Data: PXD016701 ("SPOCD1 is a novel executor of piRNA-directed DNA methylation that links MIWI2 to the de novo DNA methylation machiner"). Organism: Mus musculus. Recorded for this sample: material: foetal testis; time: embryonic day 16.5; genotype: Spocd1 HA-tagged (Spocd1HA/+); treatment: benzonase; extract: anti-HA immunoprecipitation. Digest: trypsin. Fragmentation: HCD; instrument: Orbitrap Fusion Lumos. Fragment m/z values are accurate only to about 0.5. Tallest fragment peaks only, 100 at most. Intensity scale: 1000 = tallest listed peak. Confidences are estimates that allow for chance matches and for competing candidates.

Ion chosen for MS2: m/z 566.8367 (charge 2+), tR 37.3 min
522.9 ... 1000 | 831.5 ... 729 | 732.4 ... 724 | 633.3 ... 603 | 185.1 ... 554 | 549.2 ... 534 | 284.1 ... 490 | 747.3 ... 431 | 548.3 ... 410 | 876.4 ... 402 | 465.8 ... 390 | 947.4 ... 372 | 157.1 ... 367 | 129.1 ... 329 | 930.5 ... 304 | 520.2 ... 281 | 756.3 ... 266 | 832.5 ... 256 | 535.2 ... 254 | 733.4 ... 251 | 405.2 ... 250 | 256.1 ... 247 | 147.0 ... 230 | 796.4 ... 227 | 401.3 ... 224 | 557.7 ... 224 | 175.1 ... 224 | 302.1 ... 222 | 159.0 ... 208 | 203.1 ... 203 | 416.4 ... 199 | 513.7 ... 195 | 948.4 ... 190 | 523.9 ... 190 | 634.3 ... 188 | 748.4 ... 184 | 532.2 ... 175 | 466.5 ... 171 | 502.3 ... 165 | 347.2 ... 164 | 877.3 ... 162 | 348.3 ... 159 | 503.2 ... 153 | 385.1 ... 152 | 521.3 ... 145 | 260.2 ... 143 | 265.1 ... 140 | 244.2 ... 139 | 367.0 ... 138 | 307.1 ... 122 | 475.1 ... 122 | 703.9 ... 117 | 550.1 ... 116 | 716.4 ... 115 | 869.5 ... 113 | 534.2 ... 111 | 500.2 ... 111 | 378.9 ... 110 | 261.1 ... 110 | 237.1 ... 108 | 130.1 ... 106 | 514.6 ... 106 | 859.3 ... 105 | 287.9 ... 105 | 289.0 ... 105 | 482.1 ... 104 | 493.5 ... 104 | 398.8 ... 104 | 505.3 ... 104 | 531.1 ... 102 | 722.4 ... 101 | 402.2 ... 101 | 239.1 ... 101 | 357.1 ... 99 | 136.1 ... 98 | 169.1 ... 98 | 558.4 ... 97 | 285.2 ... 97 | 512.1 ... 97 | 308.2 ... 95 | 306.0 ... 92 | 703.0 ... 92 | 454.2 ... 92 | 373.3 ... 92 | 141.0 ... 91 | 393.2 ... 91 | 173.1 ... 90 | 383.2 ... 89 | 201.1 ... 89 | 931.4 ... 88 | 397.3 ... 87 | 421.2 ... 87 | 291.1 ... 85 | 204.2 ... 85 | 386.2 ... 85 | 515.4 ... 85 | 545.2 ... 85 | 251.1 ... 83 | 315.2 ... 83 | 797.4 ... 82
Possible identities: {"TTVVVTTQKR": "secure"}
Modifications: none | Elemental formula: C48H89N15O16 | Theoretical neutral mass: 1131.6612 Da | Matched intensity: 33% | Bonds covered: 6 of 9 | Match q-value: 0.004 | From protein: RNA helicase Mov10l1 (Mov10l1, Q99MV5) | Protein's organism: Mus musculus
Marked peaks:
  831.5 y7
  732.4 y6
  633.3 y5
  185.1 b2-H2O
  284.1 b3-H2O
  465.8 y8(2+)
  157.1 y1-H2O
  930.5 y8
  832.5 y7 M+1
  733.4 y6 M+1
  401.3 b4
  557.7 parent-H2O(2+)
  175.1 y1
  302.1 b3
  203.1 b2
  634.3 y5 M+1
  532.2 y4
  500.2 b5
  383.2 b4-H2O
  931.4 y8 M+1